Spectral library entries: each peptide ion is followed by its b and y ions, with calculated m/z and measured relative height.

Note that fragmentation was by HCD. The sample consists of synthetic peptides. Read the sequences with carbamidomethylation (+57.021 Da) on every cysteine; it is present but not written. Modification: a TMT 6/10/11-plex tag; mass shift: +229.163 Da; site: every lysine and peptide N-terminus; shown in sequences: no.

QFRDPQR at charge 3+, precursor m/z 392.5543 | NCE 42
<pre>
120.0811 36 = imm F
175.1190 81 = y1
200.6188 4 = y3++
303.1775 11 = y2
331.2028 20 = b3++
358.2288 55 = b1
388.7163 37 = b4++
400.2303 100 = y3
409.7170 5 = y6++
501.2719 5 = b6++
505.2972 19 = b2
515.2573 7 = y4
</pre>

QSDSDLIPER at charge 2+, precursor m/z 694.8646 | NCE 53
<pre>
175.1190 100 = y1
304.1616 5 = y2
358.2288 32 = b1
401.2143 29 = y3
445.2608 8 = b2
514.2984 3 = y4
560.2878 28 = b3
627.3824 9 = y5
647.3198 7 = b4
762.3467 45 = b5
829.4414 2 = y7
875.4308 1 = b6
</pre>

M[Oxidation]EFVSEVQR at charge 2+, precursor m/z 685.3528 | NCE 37
<pre>
175.1190 100 = y1
303.1775 11 = y2
377.2056 7 = b1
402.2459 52 = y3
506.2482 9 = b2
531.2885 13 = y4
618.3206 17 = y5
717.3890 21 = y6
752.3850 11 = b4
839.4171 7 = b5
864.4574 35 = y7
968.4597 16 = b6
993.5000 40 = y8
1067.5281 5 = b7
</pre>

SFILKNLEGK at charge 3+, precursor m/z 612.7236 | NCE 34
<pre>
317.2022 36 = b1
376.2757 12 = y1
433.2972 93 = y2
464.2707 27 = b2
524.3520 71 = b5++
562.3398 76 = y3
573.8660 45 = y6++
577.3547 39 = b3
581.3734 96 = b6++
630.4080 67 = y7++
637.9155 96 = b7++
675.4238 32 = y4
686.9500 39 = y8++
690.4388 21 = b4
702.4368 100 = b8++
730.9475 9 = b9++
760.4843 42 = y9++
789.4668 36 = y5
</pre>

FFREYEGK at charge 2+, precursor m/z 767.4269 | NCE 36
<pre>
376.2757 41 = y1
377.2386 46 = b1
433.2972 100 = y2
505.7770 10 = y6++
524.3070 21 = b2
551.2820 9 = b6++
562.3398 20 = y3
579.3113 19 = y7++
579.7927 6 = b7++
725.4031 46 = y4
809.4507 23 = b4
854.4457 50 = y5
972.5141 9 = b5
1010.5468 7 = y6
1101.5566 77 = b6
1157.6152 17 = y7
1158.5781 21 = b7
</pre>

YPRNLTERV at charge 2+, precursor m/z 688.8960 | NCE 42
<pre>
118.0863 2 = y1
274.1874 45 = y2
380.7188 8 = b4++
393.2336 100 = b1
403.2299 7 = y3
487.7847 6 = b6++
492.7829 18 = y8++
504.2776 10 = y4
552.3060 24 = b7++
617.3617 40 = y5
630.3565 54 = b8++
646.3874 11 = b3
731.4046 13 = y6
873.5144 6 = b5
974.5621 6 = b6
984.5585 8 = y8
1103.6046 54 = b7
</pre>

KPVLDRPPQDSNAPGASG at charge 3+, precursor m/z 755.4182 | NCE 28
<pre>
163.0713 19 = y2
234.1084 3 = y3
291.1299 1 = y4
294.2177 6 = b1++
388.1827 73 = y5
392.2783 1 = b3++
448.8203 1 = b4++
459.2198 6 = y6
506.3338 9 = b5++
584.3843 7 = b6++
587.4281 5 = b1
660.2947 1 = y8
745.4664 2 = b9++
802.9799 15 = b10++
846.4958 2 = b11++
903.5173 19 = b12++
939.0359 100 = b13++
1011.6603 2 = b5
1016.0730 15 = b15++
1051.5916 20 = b16++
1097.4858 1 = y12
</pre>

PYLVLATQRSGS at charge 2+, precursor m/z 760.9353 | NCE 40
<pre>
106.0499 2 = y1
163.0713 4 = y2
250.1034 3 = y3
327.2230 4 = b1
406.2045 10 = y4
490.2863 64 = b2
534.2631 10 = y5
603.3704 85 = b3
635.3107 11 = y6
636.3873 12 = b9++
679.9033 4 = b10++
702.4388 100 = b4
706.3478 18 = y7
708.4141 5 = b11++
815.5228 57 = b5
819.4319 29 = y8
886.5599 28 = b6
918.5003 27 = y9
987.6076 10 = b7
1031.5844 18 = y10
1115.6663 4 = b8
1194.6477 12 = y11
</pre>

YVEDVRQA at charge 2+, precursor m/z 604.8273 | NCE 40
<pre>
218.1135 8 = y2
374.2146 4 = y3
393.2336 27 = b1
473.2831 100 = y4
492.3019 15 = b2
496.2741 8 = b6++
588.3100 6 = y5
621.3445 16 = b3
717.3526 3 = y6
736.3715 77 = b4
816.4210 6 = y7
835.4399 8 = b5
</pre>

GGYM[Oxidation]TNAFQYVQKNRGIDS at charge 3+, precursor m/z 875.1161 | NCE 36
<pre>
287.1917 22 = b1
344.2131 33 = b2
507.2765 78 = b3
509.7958 11 = y7++
547.2834 22 = y5
573.8251 11 = y8++
623.3593 22 = y9++
654.3119 22 = b4
661.3264 33 = y6
704.8909 22 = y10++
755.3596 22 = b5
768.9202 22 = y11++
842.4544 56 = y12++
877.9730 22 = y13++
934.9944 100 = y14++
940.4396 44 = b7
985.5183 22 = y15++
1018.5843 22 = y7
1087.5081 22 = b8
1146.6428 22 = y8
1245.7113 22 = y9
1408.7745 22 = y10
</pre>

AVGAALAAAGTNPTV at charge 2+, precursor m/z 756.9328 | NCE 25
<pre>
219.1339 6 = y2
301.2073 1 = b1
316.1867 100 = y3
400.2757 2 = b2
430.2296 15 = y4
528.3343 3 = b4
531.2773 1 = y5
588.2988 4 = y6
599.3714 7 = b5
659.3359 8 = y7
712.4555 11 = b6
783.4926 20 = b7
801.4101 1 = y9
854.5297 25 = b8
925.5668 23 = b9
982.5883 8 = b10
1083.6360 14 = b11
1197.6790 40 = b12
</pre>

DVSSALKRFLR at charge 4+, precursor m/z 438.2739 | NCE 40
<pre>
175.1190 69 = y1
288.2030 10 = y2
345.1971 100 = b1
378.2554 4 = y7+++
435.2714 25 = y3
436.2767 11 = y9+++
439.2748 21 = b8+++
444.2656 56 = b2
469.2996 53 = y10+++
525.9922 25 = b10+++
531.2976 41 = b3
566.8795 5 = y7++
580.3580 9 = b7++
610.3954 7 = y8++
618.3297 33 = b4
653.9115 18 = y9++
689.3668 18 = b5
703.4457 7 = y10++
802.4508 5 = b6
</pre>